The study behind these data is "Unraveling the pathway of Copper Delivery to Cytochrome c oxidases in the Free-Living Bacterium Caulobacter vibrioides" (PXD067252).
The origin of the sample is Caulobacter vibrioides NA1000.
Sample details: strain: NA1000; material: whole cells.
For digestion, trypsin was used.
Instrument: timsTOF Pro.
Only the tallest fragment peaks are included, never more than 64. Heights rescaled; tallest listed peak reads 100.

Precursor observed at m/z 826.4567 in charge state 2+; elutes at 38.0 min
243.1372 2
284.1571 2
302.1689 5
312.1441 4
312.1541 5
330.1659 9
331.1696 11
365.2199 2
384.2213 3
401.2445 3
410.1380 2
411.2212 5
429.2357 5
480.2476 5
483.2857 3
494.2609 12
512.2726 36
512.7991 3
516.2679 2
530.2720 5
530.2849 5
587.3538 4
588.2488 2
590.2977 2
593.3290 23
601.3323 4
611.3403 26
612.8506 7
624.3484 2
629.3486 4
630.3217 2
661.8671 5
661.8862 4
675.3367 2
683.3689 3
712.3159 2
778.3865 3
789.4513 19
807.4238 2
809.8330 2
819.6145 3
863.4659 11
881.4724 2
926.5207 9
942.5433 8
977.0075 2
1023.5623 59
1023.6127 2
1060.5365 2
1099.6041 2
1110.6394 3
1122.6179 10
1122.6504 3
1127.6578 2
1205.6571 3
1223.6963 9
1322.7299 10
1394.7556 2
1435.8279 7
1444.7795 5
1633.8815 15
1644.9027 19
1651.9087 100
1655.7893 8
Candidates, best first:
  ESIVTVPHPVFGEIK, confident
Monoisotopic mass: 1650.8981 Da; Precursor mass error: +0.4 ppm; Share of listed intensity explained: 66%; Protein's organism: Caulobacter vibrioides; Observed mass: 1650.899 Da; Residues whose order the peaks leave open: E1-S2, P9-V10, F11-K15
Fragment annotation: 1651.9087 (precursor), 1023.5623 (y9), 512.2726 (b5-H2O), 611.3403 (b6-H2O), 593.3290 (y5), 789.4513 (y7), 863.4659 (b8), 1322.7299 (y12), 1122.6179 (y10), 330.1659 (b3), 926.5207 (y8), 1223.6963 (y11), 1435.8279 (y13), 411.2212 (b4-H2O), 312.1541 (b3-H2O), 302.1689 (a3), 530.2849 (b5), 429.2357 (b4), 661.8862 (y12++), 629.3486 (b6), 1205.6571 (y11-H2O)